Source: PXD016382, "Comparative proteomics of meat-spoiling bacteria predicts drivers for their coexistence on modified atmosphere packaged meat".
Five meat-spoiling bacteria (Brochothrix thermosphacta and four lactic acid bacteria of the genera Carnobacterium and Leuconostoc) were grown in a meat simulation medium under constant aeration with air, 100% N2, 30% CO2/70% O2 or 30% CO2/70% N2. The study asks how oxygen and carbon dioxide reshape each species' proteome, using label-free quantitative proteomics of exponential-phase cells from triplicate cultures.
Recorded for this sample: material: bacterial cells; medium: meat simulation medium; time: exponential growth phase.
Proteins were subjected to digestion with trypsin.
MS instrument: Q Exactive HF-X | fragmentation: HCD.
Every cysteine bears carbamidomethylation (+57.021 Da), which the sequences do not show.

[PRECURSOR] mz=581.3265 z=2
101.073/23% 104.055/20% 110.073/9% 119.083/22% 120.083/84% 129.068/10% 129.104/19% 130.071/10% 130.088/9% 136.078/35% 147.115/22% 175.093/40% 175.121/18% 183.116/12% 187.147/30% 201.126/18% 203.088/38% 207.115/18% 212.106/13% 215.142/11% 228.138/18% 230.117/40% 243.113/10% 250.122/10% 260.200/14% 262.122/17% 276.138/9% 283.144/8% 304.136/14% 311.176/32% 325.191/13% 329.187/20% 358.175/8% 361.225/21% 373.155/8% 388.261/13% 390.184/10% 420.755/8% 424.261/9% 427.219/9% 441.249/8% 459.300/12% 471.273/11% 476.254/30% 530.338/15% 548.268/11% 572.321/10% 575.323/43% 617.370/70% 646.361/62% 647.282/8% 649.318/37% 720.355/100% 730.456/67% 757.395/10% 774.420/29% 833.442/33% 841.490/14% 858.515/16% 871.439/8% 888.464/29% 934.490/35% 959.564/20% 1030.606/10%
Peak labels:
Q immonium	101.073
M immonium	104.055
y1-18	129.104
y1-17	130.088
y1	147.115
a2	175.093
b2	203.088
internal-SAA-18	212.106
internal-SAA	230.117
y2	260.200
a3	276.138
b3	304.136
y4	388.261
y9-18^2	420.755
y5	459.300
y6	530.338
precursor-18^2	572.321
y7	617.370
y8	730.456
y9-17	841.490
y9	858.515
y10	959.564
y11	1030.606
Proposed peptide: MATQLSAAGAIK 99%
PTMs: none | Chemical formula: C49H88N14O16S | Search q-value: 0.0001 | Precursor neutral mass: 1160.638 Da | Residues the ladder does not order: G9-A10
Likely co-fragmented peptide: GAVTIATNMAGR (2+, m/z 581.31): b2 129.068, y1 175.121, b3 228.138, b4 329.187, y5 548.268, y6 649.318, y7 720.355, y8 833.442, y9 934.490